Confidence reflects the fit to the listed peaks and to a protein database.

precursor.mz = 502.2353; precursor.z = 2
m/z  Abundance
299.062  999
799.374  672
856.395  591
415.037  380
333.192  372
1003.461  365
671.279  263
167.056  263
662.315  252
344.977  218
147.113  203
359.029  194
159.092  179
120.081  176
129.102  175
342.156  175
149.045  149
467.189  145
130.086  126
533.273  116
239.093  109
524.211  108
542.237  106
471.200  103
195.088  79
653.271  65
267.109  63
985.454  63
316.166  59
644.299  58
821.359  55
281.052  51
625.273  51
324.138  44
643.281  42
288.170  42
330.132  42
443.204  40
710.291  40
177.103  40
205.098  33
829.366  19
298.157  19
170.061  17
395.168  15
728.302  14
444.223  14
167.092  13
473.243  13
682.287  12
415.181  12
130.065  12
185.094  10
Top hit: FGHEAEWK 0.99
Calculated mass: 1002.4559 Da
Mass error: +0.1 ppm
Intensity explained: 61%
Cleavages seen: 7 of 7
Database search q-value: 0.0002
Order taken from the database: none
Fragment ions: y6 (799.374), y7 (856.395), y2 (333.192), p (1003.461), b6 (671.279), y5 (662.315), y1 (147.113), imm(W) (159.092), imm(F) (120.081), y1-H2O (129.102), b3 (342.156), internal HEAE (467.189), y1-NH3 (130.086), y4 (533.273), b5 (542.237), b4 (471.200), internal GH (195.088), b6-H2O (653.271), internal HE (267.109), y2-NH3 (316.166), y5-H2O (644.299), a6 (643.281), internal EAE (330.132), a4 (443.204), a2 (177.103), b2 (205.098), internal GHEA (395.168), y3-H2O (444.223), internal GH-CO (167.092)

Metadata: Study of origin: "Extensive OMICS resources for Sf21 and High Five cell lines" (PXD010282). Species in the dataset: Spodoptera frugiperda and Trichoplusia ni. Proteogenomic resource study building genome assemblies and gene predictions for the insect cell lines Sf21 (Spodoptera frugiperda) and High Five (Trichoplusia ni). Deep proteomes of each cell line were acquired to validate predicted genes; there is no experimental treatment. Experimental condition: strain: High Five; material: cells; extract: tryptic peptides, high pH reversed-phase prefractionated; method: MaxQuant Andromeda peak list, HCD FTMS. Digestion protease: trypsin. The peak lists were processed by MaxQuant, which moves fragments of known charge to their 1+ m/z.